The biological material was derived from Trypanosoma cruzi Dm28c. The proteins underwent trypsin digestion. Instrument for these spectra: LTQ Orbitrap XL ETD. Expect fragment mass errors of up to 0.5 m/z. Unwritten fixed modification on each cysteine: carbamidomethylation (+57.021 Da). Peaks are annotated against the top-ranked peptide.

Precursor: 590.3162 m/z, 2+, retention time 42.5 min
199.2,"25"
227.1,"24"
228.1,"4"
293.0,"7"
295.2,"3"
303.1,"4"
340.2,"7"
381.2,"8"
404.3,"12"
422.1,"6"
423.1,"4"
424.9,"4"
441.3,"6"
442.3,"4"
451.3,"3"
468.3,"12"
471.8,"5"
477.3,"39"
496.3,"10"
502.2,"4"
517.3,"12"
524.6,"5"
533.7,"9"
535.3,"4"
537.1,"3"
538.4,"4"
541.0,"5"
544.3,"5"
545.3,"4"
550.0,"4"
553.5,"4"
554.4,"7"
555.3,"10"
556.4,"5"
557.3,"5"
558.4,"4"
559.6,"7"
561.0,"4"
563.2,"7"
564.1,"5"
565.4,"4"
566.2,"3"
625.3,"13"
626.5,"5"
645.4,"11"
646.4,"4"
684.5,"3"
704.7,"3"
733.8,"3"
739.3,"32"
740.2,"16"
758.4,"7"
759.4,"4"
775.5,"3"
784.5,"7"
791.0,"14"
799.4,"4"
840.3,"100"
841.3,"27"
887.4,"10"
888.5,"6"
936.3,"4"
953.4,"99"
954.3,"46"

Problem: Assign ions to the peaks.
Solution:
381.2 → y3
496.3 → y4
625.3 → y5
739.3 → y6
840.3 → y7
953.4 → y8
477.3 → y8++
533.7 → y9++
227.1 → b2
340.2 → b3
441.3 → b4
555.3 → b5
684.5 → b6
799.4 → b7
468.3 → y8-H2O++
538.4 → b5-NH3
199.2 → a2
556.4 → b5 13C
740.2 → y6 13C
841.3 → y7 13C
954.3 → y8 13C

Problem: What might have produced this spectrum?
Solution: LLITNEDYAK [0.99]

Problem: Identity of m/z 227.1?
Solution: m/z 227.1 corresponds to b2, i.e. the first 2 residues (LL), charge 1+.

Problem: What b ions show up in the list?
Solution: b2, b3, b4, b5, b6 and b7.

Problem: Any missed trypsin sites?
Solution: No site was missed.